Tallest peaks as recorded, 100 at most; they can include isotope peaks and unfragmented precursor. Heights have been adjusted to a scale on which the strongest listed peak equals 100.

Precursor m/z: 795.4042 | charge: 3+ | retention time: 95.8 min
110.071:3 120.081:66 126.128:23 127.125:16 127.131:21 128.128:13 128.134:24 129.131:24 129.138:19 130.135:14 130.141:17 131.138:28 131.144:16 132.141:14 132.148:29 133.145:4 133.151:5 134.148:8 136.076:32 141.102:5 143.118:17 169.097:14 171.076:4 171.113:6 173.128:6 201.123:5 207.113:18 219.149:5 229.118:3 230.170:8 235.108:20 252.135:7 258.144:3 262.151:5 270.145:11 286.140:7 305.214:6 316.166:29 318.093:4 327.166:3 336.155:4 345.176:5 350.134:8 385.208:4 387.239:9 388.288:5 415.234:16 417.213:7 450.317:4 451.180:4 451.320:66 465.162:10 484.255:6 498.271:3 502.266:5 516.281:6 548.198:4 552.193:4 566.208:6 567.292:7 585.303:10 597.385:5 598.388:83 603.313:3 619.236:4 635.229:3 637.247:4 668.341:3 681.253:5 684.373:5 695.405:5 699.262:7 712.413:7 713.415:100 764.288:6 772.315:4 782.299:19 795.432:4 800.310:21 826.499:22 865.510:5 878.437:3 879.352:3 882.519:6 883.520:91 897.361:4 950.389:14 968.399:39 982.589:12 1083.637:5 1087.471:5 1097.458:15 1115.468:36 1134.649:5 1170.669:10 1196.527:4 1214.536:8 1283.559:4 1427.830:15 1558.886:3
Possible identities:
* YADDSFTPAFVSTVGIDFK[TMTpro] [0.99]
Mods: a TMTpro tag on K19
Error: -0.0 ppm
Matched intensity: 88%
Backbone bonds with an ion: 17 of 18
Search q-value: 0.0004
Marked peaks:
mz,ion
120.081,imm(F)
126.128,reporter ion
127.125,reporter ion
127.131,reporter ion
128.128,reporter ion
128.134,reporter ion
129.131,reporter ion
129.138,reporter ion
130.135,reporter ion
130.141,reporter ion
131.138,reporter ion
131.144,reporter ion
132.141,reporter ion
132.148,reporter ion
133.145,reporter ion
133.151,reporter ion
134.148,reporter ion
136.076,imm(Y)
141.102,internal PA-CO
143.118,internal GI-CO
169.097,internal PA
171.113,internal GI
173.128,internal TV-CO
201.123,internal TV
207.113,a2+
229.118,internal ID
235.108,b2+
252.135,internal TPA-H2O
258.144,internal TVG
270.145,internal TPA
286.140,internal GID
305.214,whole tag
316.166,internal PAF
318.093,internal DDS
336.155,internal SFT
345.176,internal STVG
350.134,b3+
385.208,internal VGID
415.234,internal PAFV
417.213,internal FTPA
451.180,internal DSFT
451.320,y1+
465.162,b4+
502.266,internal PAFVS
552.193,b5+
598.388,y2+
603.313,internal PAFVST
681.253,b6-H2O+
695.405,y3-H2O+
699.262,b6+
713.415,y3+
772.315,a7+
782.299,b7-H2O+
800.310,b7+
826.499,y4+
865.510,y5-H2O+
879.352,b8-H2O+
883.520,y5+
897.361,b8+
950.389,b9-H2O+
968.399,b9+
982.589,y6+
1083.637,y7+
1087.471,a10+
1097.458,b10-H2O+
1115.468,b10+
1170.669,y8+
1196.527,b11-H2O+
1214.536,b11+
1283.559,b12-H2O+

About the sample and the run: The sample was prepared from Rattus norvegicus. Experimental condition: material: hippocampus; time: young adult (8 weeks old at start); tmt mix: ethanol gavage and water gavage rats; fraction: 23. Digest: trypsin. The instrument was Q Exactive HF.